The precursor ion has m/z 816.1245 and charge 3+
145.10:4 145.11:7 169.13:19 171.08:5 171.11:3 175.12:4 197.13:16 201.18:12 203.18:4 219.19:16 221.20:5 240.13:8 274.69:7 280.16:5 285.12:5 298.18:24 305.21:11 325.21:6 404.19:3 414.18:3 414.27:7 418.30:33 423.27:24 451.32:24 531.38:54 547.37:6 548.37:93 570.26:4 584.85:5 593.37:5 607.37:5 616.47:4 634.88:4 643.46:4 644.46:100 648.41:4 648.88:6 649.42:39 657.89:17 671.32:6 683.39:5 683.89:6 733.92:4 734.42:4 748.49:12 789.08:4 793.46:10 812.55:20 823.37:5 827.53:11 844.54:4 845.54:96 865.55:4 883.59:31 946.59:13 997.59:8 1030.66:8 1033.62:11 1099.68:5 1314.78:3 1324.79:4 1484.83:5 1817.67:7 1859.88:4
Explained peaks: no ion series assigned
ID: no reliable match
Neutral mass: 2445.352 Da

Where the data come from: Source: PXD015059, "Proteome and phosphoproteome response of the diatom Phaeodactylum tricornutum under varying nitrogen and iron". The sample analysed here came from Phaeodactylum tricornutum. Conditions of this sample: material: cells; fraction: fraction 1. The mass spectrometer used for acquisition was LTQ Orbitrap Velos.